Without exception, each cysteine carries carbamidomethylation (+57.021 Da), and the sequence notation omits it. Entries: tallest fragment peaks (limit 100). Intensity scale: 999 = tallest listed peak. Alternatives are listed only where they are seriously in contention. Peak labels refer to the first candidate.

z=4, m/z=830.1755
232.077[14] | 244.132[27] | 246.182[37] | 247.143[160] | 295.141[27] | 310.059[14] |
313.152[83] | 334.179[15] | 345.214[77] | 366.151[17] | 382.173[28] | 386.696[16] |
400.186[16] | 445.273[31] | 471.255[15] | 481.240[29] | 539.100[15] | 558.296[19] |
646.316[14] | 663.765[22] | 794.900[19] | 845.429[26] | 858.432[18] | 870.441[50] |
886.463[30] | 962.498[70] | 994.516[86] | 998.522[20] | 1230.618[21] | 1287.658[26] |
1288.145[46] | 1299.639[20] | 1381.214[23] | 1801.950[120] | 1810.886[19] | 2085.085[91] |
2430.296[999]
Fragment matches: 246.182 y_2, 445.273 y_4, 870.441 y_7, 998.522 y_8, 1801.950 y_15, 994.516 y_16²⁺, 858.432 y_23³⁺, 247.143 b_2, 334.179 b_3, 646.316 b_6, 295.141 internal SPQ-H2O, 313.152 internal SPQ
Peptide matches:
1. VFSPQSVGGPSSSLWLYVKNADKFYDQAVK (0.90)
Elemental formula: C154H229N37O45
Monoisotopic mass: 3316.6768 Da
Error: -1.2 ppm
Matched intensity: 28%
Bonds covered: 10 of 29
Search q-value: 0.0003
Precursor neutral mass: 3316.673 Da

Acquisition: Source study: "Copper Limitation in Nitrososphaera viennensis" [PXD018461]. Source species: Nitrososphaera viennensis EN76. The enzyme used for digestion was trypsin. Recorded on Q Exactive Plus. Charge deconvolution was applied to those fragments whose charge was readable.